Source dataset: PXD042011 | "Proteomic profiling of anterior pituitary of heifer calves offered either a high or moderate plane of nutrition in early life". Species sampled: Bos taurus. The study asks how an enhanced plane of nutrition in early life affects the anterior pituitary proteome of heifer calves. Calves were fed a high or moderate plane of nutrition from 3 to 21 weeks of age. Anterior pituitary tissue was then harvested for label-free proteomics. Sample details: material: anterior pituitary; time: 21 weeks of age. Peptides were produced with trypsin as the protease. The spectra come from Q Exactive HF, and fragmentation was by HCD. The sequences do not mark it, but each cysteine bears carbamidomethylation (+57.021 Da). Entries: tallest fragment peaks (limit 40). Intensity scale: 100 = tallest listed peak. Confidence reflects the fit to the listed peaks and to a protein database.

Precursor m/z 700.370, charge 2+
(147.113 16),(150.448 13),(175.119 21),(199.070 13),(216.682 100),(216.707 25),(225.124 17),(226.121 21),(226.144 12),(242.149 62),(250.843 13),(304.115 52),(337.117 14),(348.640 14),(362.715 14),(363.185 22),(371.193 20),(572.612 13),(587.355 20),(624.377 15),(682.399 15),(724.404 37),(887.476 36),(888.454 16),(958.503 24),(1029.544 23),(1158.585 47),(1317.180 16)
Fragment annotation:
y1 +R 175.119
y5 587.355
y6 +H 724.404
y6^2 362.715
y7 +Y 887.476
y8 +A 958.503
y9 +A 1029.544
y10 +E 1158.585
b2 +LQ 242.149
b3 +E 371.193
b2-NH3 225.124
Top hit: LQEAAYHELVAR, probability 99%
Calculated mass: 1398.7256 Da; Share of listed intensity explained: 45%; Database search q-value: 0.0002; Protein: Rho GTPase-activating protein 36 (ARHGAP36, A7MB27); Residues: 45-56; Species: Bos taurus; Residues the ladder does not order: L1-Q2, E8-A11